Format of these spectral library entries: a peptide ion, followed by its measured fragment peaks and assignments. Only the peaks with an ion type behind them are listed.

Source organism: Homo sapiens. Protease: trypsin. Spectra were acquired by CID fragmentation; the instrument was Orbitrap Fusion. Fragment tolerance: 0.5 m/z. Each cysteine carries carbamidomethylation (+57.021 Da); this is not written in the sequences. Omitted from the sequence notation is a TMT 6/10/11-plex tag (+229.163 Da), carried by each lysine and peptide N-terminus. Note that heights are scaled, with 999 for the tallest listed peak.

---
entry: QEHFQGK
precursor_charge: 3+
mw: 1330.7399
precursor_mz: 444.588
mass_to_charge: [281.20, 312.79, 354.82, 376.30, 377.34, 386.29, 423.36, 433.32, 434.23, 438.61, 487.31, 543.43, 544.36, 561.38, 562.32, 624.40, 625.35, 708.45, 771.43]
abundance: [44, 746, 257, 281, 89, 401, 153, 999, 173, 728, 234, 59, 172, 687, 90, 879, 119, 139, 106]
annotation: ["y3(2+)", "b3(2+)", "y4(2+)", "y1", "y1 isotope", "b4(2+)", "y5(2+)", "y2", "y2 isotope", "precursor-H2O(3+)", "b2", "y3-H2O", "y3-NH3", "y3", "y3 isotope", "b3", "b3 isotope", "y4", "b4"]
Probability: 99%

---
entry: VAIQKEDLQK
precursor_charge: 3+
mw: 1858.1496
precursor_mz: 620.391
mass_to_charge: [301.15, 329.16, 376.29, 377.29, 400.34, 500.00, 504.44, 513.36, 564.39, 614.39, 617.46, 641.36, 674.10, 678.67, 730.56, 742.59, 766.18, 861.47]
abundance: [168, 200, 812, 131, 241, 245, 229, 198, 472, 584, 133, 128, 322, 179, 286, 261, 999, 152]
annotation: ["a1", "b1", "y1", "y1 isotope", "b2", "b5(2+)", "y2", "b3", "b6(2+)", "precursor-H2O(3+)", "y3", "b4", "y7(2+)", "b8(2+)", "y8(2+)", "b9(2+)", "y9(2+)", "y5"]
Probability: 99%